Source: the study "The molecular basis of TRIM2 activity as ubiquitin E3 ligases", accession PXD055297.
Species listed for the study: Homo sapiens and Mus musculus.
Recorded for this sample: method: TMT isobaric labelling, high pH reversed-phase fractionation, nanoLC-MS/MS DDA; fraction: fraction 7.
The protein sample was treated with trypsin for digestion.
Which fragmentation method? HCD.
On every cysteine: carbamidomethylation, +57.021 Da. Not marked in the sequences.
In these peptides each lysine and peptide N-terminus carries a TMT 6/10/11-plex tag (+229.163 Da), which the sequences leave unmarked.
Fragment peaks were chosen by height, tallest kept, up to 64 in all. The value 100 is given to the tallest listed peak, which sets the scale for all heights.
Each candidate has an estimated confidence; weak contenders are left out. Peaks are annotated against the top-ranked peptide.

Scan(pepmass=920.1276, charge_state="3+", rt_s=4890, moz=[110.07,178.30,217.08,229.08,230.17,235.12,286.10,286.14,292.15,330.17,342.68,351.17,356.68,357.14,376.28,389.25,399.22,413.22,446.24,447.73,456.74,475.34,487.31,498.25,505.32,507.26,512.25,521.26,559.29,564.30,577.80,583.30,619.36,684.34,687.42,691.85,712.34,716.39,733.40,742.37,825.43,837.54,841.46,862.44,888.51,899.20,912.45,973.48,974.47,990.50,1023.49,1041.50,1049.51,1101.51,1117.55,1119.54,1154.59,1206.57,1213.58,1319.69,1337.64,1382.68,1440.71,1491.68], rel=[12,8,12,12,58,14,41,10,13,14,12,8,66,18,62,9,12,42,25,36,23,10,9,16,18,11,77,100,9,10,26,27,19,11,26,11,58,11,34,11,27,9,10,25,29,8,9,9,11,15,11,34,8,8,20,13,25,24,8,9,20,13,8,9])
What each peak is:
110.07	imm H
217.08	internal SE
230.17	cleaved tag
286.14	internal IDG
292.15	b3 2+
330.17	internal EIS
356.68	b4 2+
376.28	y1
399.22	internal IIDG
413.22	b5 2+
446.24	b2
447.73	b6-H2O 2+
456.74	b6 2+
487.31	y2-H2O
505.32	y2
512.25	b7-H2O 2+
521.26	b7 2+
577.80	b8 2+
583.30	b3
619.36	y3
691.85	b10 2+
712.34	b4
733.40	y4
825.43	b5
862.44	y5
973.48	y6-NH3
990.50	y6
1023.49	b7-H2O
1041.50	b7
1119.54	y7
1154.59	b8
1206.57	y8
1382.68	b10
Ranked matches:
  SEHEISEIIDGLSEQENNEK [confident, 99%]
Mass error: -3.6 ppm | Intensity explained: 70% | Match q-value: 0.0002 | Order not shown by the fragments: S1-E2, I9-D10, G11-L12